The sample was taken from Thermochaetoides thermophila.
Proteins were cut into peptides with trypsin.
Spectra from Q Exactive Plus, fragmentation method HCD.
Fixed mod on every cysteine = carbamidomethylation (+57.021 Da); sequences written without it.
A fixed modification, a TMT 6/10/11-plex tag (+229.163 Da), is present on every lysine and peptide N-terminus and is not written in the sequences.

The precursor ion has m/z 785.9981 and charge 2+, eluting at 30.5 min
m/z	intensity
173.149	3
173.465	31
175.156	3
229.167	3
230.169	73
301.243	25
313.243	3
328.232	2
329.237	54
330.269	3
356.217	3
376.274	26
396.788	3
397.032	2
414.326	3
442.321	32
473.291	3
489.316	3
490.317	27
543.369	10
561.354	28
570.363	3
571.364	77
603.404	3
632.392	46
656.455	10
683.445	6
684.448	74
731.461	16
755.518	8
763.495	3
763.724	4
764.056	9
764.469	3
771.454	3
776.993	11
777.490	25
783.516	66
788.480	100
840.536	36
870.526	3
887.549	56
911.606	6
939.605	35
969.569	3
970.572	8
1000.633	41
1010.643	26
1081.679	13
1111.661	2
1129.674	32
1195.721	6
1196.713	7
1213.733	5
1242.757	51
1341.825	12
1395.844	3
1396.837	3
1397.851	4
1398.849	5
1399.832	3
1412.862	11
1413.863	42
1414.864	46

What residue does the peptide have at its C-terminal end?
Lysine, symbol K.

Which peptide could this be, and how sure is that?
VLELVGVAANK [firm, 99%]

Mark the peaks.
mz,ion
788.48,y6
571.36,b3
684.45,b4
230.17,cleaved tag
783.52,b5
887.55,y7
329.24,b1
1242.76,y10
632.39,y4
1000.63,y8
840.54,b6
939.61,b7
1129.67,y9
442.32,b2
561.35,y3
490.32,y2
376.27,y1
1010.64,b8
301.24,a1
777.49,precursor-NH3++
731.46,y5
1081.68,b9
776.99,precursor-H2O++
543.37,a3
656.46,a4
755.52,a5
1196.71,b10 isotope
1195.72,b10
911.61,a7
414.33,a2
870.53,y7-NH3
771.45,y6-NH3
473.29,y2-NH3
356.22,LEL internal
1111.66,y9-H2O

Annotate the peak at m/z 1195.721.
Assignment for m/z 1195.721: b10, i.e. the first 10 residues (VLELVGVAAN), charge 1+.

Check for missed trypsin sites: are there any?
Count: 0.

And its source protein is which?
Serine hydroxymethyltransferase (CTHT_0047070, G0S9T2, Chaetomium thermophilum), residues 414 to 424.